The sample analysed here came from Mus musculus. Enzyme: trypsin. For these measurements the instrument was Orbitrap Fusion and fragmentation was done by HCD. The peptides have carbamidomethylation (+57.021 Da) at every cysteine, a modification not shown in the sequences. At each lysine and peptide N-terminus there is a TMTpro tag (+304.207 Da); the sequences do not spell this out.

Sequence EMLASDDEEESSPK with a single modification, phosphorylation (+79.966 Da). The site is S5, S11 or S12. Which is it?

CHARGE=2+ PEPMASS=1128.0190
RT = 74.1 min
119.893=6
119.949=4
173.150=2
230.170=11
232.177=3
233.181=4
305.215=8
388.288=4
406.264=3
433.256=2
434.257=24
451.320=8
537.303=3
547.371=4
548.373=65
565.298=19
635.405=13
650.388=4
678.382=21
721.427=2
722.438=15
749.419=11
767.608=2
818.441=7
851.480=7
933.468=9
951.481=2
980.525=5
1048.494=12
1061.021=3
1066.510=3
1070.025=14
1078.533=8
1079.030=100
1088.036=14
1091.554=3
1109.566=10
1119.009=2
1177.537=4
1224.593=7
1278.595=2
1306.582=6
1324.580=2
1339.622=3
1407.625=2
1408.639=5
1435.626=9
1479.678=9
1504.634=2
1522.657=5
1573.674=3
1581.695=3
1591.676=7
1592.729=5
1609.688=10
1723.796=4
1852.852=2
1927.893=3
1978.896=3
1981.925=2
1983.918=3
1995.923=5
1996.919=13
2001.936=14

On the basis of y4 at 722.438, y7 at 1109.566 and y8 at 1224.593, the site that fits is S5, not S11. Ion evidence (y3 at 635.405, y4 at 722.438 and y7 at 1109.566) fits S5, not S12. The site of modification is S5; the peptide is EMLAS[+79.9663]DDEEESSPK.

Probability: 0.99
Fragment ions:
mz,ion
1079.03,prec-H3PO4^2
548.37,y2
434.26,b1
678.38,b3
565.30,b2
722.44,y4
635.41,y3
1048.49,b7-H3PO4
749.42,b4
1109.57,y7
1609.69,b12-H3PO4
1479.68,y11-H3PO4
933.47,b6-H3PO4
1435.63,b10-H3PO4
305.22,cleaved tag
451.32,y1
1224.59,y8
851.48,y5
818.44,b5-H3PO4
1306.58,b9-H3PO4
980.53,y6
1408.64,y10-H3PO4
1522.66,b11-H3PO4
1177.54,b8-H3PO4
1723.80,y13-H3PO4
650.39,a3
1339.62,y9
406.26,a1
1091.55,y7-H2O
537.30,a2
1119.01,prec-H2O^2
721.43,a4